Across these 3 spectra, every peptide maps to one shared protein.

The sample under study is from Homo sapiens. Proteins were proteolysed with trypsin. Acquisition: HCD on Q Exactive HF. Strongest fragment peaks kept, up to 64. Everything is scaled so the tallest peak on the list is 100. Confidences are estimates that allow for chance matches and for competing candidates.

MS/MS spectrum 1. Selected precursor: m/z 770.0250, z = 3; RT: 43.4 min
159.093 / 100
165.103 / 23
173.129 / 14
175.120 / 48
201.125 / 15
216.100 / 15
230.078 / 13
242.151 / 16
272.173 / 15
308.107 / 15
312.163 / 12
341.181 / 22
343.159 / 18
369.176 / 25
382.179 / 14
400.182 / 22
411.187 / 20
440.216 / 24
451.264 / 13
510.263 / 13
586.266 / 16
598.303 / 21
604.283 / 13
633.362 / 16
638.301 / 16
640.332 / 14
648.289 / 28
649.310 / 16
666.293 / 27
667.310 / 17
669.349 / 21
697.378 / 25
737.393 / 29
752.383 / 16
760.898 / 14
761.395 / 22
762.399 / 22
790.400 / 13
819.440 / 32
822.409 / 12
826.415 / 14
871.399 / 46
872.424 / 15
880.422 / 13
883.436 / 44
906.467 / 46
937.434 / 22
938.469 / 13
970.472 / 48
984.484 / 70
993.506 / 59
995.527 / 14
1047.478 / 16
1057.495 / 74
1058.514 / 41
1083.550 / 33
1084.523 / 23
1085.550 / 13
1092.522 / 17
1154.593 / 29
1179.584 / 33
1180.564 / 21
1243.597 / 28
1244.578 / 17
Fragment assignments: W immonium 159.093 | y1 175.120 | b2 308.107 | int(PSSQ) 400.182 | y3 451.264 | int(PSSQW) 586.266 | y4 598.303 | a6 638.301 | b6-H2O 648.289 | b6 666.293 | y5 697.378 | y7-CH4SO 819.440 | y6 826.415 | y7 883.436 | y8-CH4SO 906.467 | y8 970.472 | y9-CH4SO 993.506 | y9 1057.495 | y10-CH4SO 1179.584 | y10 1243.597
Proposed sequence: FC(+57.02)GTSLPSSQWSSGEVM(+15.99)YLR
Reliability: 99%
Not ruled out: none in contention

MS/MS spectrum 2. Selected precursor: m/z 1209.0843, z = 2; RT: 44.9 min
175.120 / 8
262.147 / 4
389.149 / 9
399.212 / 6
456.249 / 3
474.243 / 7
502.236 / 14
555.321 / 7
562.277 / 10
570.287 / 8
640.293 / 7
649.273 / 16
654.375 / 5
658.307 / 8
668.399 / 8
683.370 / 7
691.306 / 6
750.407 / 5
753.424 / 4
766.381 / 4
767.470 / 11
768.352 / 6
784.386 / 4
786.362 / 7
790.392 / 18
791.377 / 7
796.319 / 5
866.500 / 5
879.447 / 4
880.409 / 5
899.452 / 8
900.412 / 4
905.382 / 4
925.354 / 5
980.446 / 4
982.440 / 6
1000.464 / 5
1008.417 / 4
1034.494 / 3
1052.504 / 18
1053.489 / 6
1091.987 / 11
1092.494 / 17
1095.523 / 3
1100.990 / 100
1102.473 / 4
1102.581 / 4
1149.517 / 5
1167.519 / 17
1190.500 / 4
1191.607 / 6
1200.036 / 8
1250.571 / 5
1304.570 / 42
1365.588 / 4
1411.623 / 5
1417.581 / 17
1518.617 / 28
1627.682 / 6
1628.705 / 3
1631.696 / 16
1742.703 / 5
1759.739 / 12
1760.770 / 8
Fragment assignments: y1 175.120 | y2 262.147 | y3 399.212 | y4 562.277 | int(PGSSIQ) 570.287 | b7-H2O 640.293 | b7 658.307 | y5 691.306 | b8-H2O 768.352 | b8 786.362 | y6 790.392 | y14++ 880.409 | b9 899.452 | y18++ 1052.504 | y9-H2O 1149.517 | y9 1167.519 | y10 1304.570
Proposed sequence: TDPGSSIQLTIHDFDVEYHSR
Reliability: 99%
Not ruled out: none in contention

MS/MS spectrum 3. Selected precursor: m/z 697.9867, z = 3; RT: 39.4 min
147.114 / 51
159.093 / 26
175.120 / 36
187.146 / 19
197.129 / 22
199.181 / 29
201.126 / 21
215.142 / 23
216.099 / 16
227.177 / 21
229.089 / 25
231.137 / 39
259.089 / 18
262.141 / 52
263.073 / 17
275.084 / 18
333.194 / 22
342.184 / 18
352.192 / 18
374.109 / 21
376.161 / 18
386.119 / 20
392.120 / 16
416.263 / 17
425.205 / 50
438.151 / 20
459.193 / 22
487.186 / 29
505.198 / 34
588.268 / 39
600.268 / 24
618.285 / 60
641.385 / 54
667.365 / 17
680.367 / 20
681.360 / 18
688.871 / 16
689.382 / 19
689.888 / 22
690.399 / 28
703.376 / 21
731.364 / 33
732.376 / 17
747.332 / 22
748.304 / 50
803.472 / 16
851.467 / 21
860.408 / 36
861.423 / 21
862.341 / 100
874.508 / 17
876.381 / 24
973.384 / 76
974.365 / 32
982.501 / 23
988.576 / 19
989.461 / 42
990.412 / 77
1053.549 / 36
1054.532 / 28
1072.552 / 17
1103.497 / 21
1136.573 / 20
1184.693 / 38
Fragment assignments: y1 147.114 | a2 199.181 | b2 227.177 | y2 262.141 | int(M(+15.99)D) 263.073 | int(NC(+57.02)) 275.084 | y3 425.205 | y7-NH3++ 487.186 | int(LEM(+15.99)D) 505.198 | y4 588.268 | b5-H2O 600.268 | b5 618.285 | a6 703.376 | b6 731.364 | y5 748.304 | b7 860.408 | y6 862.341 | y7-NH3 973.384 | b8 989.461 | y7 990.412 | y8 1103.497
Proposed sequence: ILEM(+15.99)DIEEIQNC(+57.02)YYDK
Reliability: 99%
Not ruled out: none in contention

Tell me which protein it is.
Cubilin (CUBN, O60494).